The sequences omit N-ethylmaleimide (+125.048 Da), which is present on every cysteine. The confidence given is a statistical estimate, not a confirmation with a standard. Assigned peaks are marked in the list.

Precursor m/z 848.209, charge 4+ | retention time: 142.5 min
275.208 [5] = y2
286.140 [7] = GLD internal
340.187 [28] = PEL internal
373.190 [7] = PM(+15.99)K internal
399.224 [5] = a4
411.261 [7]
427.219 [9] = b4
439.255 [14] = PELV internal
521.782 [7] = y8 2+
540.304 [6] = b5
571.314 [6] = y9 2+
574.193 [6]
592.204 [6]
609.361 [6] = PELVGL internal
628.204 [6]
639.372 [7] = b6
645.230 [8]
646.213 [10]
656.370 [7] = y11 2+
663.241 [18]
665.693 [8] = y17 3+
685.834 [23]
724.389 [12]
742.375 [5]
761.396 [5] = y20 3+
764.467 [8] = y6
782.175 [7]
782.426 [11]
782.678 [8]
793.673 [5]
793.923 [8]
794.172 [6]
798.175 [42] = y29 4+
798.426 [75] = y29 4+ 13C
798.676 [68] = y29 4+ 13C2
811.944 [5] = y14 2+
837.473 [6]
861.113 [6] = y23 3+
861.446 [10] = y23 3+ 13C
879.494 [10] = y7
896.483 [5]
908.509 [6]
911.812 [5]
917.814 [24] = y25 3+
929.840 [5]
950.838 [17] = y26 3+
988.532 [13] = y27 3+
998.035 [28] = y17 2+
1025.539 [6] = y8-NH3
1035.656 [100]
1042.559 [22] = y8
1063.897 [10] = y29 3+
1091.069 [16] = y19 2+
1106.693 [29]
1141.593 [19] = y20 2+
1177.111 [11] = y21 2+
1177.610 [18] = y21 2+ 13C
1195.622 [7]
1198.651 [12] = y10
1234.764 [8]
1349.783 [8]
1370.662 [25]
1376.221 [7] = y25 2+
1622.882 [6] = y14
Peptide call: LSPELVGLDLATGEPM(+15.99)KPVDLGVYDNYIVKK
Estimated probability: 99%
Mods: oxidation on M16
Molecular formula: C154H249N35O48S
Bonds covered: 17 of 30
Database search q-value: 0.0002
From protein: Chaperonin containing TCP1 subunit 6 (CCT6, Q9VXQ5)
Residues whose order the peaks leave open: L1-S2, P3-E4, G7-L8, D9-L10, G13-E14, P15-K17, P18-D20, N26-V29

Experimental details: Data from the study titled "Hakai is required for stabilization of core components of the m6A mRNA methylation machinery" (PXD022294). The sample comes from Drosophila melanogaster. Experimental condition: strain: S2R+; material: cells; silac mix: Hakai knockdown (heavy) vs lacZ control knockdown (light), forward. Digestion protease: trypsin. The mass spectrometer used was Q Exactive Plus, with HCD as the fragmentation method.